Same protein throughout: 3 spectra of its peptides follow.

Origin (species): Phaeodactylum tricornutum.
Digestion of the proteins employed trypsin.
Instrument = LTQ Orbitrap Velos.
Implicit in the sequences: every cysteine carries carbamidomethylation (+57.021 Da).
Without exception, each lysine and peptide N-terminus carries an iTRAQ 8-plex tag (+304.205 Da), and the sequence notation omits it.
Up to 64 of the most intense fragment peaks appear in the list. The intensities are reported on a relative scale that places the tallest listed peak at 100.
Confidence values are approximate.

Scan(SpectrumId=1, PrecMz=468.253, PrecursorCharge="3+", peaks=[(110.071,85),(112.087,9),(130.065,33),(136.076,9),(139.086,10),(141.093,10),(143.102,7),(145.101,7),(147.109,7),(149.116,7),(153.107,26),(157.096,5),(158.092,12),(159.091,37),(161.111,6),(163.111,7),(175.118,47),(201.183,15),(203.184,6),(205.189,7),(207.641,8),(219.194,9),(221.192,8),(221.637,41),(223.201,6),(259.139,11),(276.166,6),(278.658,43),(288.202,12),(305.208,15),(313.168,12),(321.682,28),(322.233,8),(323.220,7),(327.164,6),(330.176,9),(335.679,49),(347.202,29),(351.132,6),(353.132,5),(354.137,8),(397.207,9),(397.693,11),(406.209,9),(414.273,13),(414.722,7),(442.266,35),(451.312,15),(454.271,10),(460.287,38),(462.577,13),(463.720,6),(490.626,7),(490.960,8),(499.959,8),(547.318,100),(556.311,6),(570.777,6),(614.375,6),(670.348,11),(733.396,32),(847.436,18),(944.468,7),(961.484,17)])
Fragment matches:
y1+ +R: 175.118
y2+ +T: 276.166
y3+ +A: 347.202
y4+ +I: 460.287
y5+ +S: 547.318
y6+ +W: 733.396
y7+ +N: 847.436
y8+ +N: 961.484
b1+ +H: 442.266
b1++: 221.637
b2+ +N: 556.311
b2++: 278.658
b3+ +N: 670.348
b3++: 335.679
y1-NH3+: 158.092
y2-NH3+: 259.139
y3-NH3+: 330.176
y8-NH3+: 944.468
b3-NH3++: 327.164
b5-NH3++: 463.720
a1+: 414.273
prec-NH3+++: 462.577
Imm-H: 110.071
Imm-R-NH3: 112.087
Imm-W: 159.091
Peptide candidates:
- HNNWSIATR | 0.99

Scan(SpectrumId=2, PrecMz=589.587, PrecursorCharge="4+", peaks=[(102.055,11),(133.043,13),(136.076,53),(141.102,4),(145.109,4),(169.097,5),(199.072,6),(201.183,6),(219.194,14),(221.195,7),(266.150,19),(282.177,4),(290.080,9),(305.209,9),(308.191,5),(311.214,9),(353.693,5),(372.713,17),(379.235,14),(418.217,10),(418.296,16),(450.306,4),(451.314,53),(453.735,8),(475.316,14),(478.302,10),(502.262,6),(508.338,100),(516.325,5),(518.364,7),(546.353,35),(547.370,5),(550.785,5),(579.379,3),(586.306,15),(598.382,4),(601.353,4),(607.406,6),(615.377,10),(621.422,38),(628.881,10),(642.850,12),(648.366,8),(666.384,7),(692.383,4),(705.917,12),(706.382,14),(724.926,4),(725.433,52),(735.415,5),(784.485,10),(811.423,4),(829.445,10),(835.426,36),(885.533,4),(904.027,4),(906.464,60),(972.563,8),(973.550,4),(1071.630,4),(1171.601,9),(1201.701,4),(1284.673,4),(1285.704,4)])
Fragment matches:
y1+ +K: 451.314
y2+ +G: 508.338
y3+ +L: 621.422
y3++: 311.214
y4+ +Y: 784.485
y5+ +T: 885.533
y6+ +S: 972.563
y7+ +V: 1071.630
y11++: 725.433
b1+ +L: 418.296
b2+ +G: 475.316
b3+ +A: 546.353
b4+ +C: 706.382
b5+ +E: 835.426
b6+ +A: 906.464
b9+ +PPA: 1171.601
a3+: 518.364
internal AP-CO: 141.102
internal AP: 169.097
internal APP: 266.150
internal CE: 290.080
internal PPAI: 379.235
internal PPAIV: 478.302
Imm-E: 102.055
Imm-C(cam): 133.043
Imm-Y: 136.076
cleaved tag: 305.209
Peptide candidates:
- LGACEAPPAIVSTYLGK | 0.99

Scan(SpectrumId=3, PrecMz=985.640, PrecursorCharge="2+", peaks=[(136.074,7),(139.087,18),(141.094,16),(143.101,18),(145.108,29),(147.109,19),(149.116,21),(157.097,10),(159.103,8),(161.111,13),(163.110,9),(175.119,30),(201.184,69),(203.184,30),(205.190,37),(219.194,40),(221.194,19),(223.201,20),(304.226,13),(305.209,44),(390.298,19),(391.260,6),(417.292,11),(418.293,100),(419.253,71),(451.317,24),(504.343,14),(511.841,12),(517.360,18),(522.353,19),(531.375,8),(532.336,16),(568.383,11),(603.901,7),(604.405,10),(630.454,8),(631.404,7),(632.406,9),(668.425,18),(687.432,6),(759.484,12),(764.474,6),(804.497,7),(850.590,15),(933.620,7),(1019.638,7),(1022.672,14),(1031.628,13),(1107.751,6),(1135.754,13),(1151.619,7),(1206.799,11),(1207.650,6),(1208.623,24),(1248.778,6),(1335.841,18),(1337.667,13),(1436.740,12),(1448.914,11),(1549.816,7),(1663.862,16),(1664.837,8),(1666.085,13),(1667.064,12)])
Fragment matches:
y1+ +K: 451.317
y2+ +A: 522.353
y4+ +EI: 764.474
y7+ +ALA: 1019.638
b1+ +L: 418.293
b2+ +K: 850.590
b4+ +TA: 1022.672
b5+ +L: 1135.754
b5++: 568.383
b6+ +A: 1206.799
b6++: 603.901
b7+ +E: 1335.841
b7++: 668.425
b8+ +I: 1448.914
y2-H2O+: 504.343
b3-H2O+: 933.620
a1+: 390.298
cleaved tag: 305.209
Peptide candidates:
- LKTALAEIAK | 0.99

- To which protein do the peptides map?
  GLNA, glutamine synthase (GLNA, B7G6Q6).

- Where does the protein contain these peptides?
  HNNWSIATR (351-359), LGACEAPPAIVSTYLGK (411-427), LKTALAEIAK (639-648).

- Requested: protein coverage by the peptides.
  36 of its 716 residues (5%).